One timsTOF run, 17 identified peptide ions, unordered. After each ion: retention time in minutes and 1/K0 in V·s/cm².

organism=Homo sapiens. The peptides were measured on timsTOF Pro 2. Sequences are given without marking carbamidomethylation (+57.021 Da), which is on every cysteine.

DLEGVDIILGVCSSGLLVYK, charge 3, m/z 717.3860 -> 1/K0 1.016, RT 104.0 min
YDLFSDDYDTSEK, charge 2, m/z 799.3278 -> 1/K0 1.066, RT 66.1 min
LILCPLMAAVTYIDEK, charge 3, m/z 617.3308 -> 1/K0 0.940, RT 102.7 min
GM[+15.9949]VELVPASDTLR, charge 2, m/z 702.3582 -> 1/K0 1.012, RT 61.8 min
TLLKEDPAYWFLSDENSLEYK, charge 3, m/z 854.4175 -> 1/K0 1.000, RT 91.6 min
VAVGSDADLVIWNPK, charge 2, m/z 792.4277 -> 1/K0 1.076, RT 77.0 min
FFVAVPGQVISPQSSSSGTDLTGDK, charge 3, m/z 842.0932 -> 1/K0 1.011, RT 82.4 min
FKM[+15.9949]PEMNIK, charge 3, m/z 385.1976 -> 1/K0 0.780, RT 43.3 min
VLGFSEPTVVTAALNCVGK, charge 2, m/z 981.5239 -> 1/K0 1.197, RT 91.6 min
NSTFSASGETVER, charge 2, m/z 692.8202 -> 1/K0 0.990, RT 38.6 min
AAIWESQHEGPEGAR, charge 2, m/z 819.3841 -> 1/K0 1.078, RT 41.8 min
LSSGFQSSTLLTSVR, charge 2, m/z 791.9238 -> 1/K0 1.090, RT 69.5 min
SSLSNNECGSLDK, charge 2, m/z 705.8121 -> 1/K0 0.989, RT 33.1 min
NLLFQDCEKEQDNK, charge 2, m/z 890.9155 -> 1/K0 1.139, RT 47.2 min
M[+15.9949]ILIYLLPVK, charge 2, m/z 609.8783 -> 1/K0 0.942, RT 90.8 min
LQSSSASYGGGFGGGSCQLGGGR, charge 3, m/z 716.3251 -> 1/K0 1.015, RT 53.6 min
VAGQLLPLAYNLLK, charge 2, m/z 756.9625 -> 1/K0 1.054, RT 95.3 min